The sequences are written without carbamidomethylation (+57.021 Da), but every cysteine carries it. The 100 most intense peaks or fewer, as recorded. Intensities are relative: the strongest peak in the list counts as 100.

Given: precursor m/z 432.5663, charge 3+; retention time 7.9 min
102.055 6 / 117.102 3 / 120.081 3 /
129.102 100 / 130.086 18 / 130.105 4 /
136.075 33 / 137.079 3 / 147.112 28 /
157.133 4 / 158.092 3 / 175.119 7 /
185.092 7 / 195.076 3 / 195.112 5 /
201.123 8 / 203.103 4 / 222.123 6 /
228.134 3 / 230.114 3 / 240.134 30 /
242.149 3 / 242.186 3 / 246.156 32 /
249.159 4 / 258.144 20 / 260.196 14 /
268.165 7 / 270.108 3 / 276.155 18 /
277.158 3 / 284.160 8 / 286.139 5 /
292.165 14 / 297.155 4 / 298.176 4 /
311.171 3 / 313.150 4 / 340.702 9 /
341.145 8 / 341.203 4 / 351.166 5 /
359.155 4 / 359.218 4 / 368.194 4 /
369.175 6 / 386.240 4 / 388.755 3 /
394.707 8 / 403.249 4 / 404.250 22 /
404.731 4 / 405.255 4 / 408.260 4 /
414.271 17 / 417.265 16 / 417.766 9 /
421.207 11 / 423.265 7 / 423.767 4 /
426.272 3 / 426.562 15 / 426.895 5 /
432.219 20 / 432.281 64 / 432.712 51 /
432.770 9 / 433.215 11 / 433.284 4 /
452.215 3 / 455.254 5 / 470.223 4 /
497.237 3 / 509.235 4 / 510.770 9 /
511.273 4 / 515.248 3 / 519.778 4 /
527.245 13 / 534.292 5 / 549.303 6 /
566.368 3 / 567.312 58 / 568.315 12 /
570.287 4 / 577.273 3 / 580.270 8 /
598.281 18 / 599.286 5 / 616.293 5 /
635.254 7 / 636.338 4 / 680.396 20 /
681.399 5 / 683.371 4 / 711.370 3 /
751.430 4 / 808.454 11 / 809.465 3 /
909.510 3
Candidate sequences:
- EKETGALYKEK	99%
Error: +0.1 ppm | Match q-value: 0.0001 | Protein: UDP-glucose:glycoprotein glucosyltransferase 1 (UGGT1, Q9NYU2) | Residues: 1530-1540 | Precursor neutral mass: 1294.677 Da
Interpreted peaks: 129.102 (y1-H2O), 567.312 (y4), 136.075 (imm(Y)), 240.134 (b2-H2O), 147.112 (y1), 404.250 (y3), 258.144 (b2), 680.396 (y5), 276.155 (y2), 598.281 (b6-H2O), 130.086 (y1-NH3), 426.562 (precursor-H2O^3), 292.165 (int(YK)), 527.245 (b5-H2O), 568.315 (y4 iso1), 808.454 (y7), 421.207 (int(YKE)), 340.702 (y5^2), 510.770 (b9^2), 284.160 (y4^2), 185.092 (b3-H2O^2), 102.055 (a1), 369.175 (b3-H2O), 549.303 (y4-H2O), 426.895 (precursor-H2O^3 iso1), 681.399 (y5 iso1), 455.254 (y8^2), 616.293 (b6), 599.286 (b6-H2O iso1), 534.292 (int(LYKE)), 751.430 (y6), 404.731 (y7^2), 386.240 (y3-H2O), 511.273 (b9^2 iso1), 130.105 (y1-H2O iso1), 470.223 (b4-H2O), 341.203 (y5^2 iso1), 359.155 (int(ETGA)), 519.778 (y9^2), 405.255 (y3 iso1), 242.149 (int(GAL)), 137.079 (imm(Y) iso1), 909.510 (y8), 230.114 (int(TGA)), 277.158 (y2 iso1), 711.370 (b7-H2O)

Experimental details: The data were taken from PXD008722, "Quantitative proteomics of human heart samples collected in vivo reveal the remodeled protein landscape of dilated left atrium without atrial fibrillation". The sample was sourced from Homo sapiens. Conditions of this sample: material: right atrium biopsy; clinical group: mitral valve regurgitation; fraction: 9. Enzyme used for proteolysis: trypsin. The mass spectrometer used was Q Exactive, with HCD as the fragmentation method.